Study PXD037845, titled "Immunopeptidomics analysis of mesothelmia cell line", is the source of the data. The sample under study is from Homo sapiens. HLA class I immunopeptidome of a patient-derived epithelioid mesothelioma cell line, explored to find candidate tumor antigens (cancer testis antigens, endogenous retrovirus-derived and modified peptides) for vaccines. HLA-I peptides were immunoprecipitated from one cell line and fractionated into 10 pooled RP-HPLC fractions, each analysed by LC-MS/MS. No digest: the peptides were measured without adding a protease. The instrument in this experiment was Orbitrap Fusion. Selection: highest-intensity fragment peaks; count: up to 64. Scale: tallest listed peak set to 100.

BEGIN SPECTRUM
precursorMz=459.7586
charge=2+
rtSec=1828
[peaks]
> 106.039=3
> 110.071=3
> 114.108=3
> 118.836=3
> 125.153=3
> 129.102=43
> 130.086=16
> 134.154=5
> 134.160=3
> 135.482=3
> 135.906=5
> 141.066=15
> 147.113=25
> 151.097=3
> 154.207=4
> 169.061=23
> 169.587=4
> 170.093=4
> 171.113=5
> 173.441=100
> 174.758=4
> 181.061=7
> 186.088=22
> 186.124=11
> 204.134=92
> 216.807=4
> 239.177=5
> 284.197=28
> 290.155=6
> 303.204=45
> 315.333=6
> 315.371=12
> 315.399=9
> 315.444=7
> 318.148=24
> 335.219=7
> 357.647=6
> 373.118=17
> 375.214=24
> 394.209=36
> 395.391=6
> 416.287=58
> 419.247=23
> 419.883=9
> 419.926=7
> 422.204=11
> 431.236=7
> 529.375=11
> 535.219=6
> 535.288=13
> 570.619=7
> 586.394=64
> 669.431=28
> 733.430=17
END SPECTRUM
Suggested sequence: ANM(ox)GILVGK
Match probability: 0.99
Modified residues: oxidation on M3 | Elemental formula: C39H71N11O12S | Monoisotopic mass: 917.5004 Da | Error: +2.4 ppm | Intensity explained: 59% | Bonds covered: 7 of 8 | Taxon: Homo sapiens | Residues whose order the peaks leave open: A1-N2
Peaks accounted for:
* 204.134 = y2
* 586.394 = y6
* 416.287 = y4
* 303.204 = y3
* 129.102 = y1-18
* 669.431 = y7-64
* 284.197 = internal GIL
* 147.113 = y1
* 318.148 = internal M(ox)GI
* 169.061 = b2-17
* 186.088 = b2
* 373.118 = b4-17
* 733.430 = y7
* 130.086 = y1-17
* 186.124 = y2-18
* 529.375 = y5
* 431.236 = internal M(ox)GIL
* 171.113 = internal GI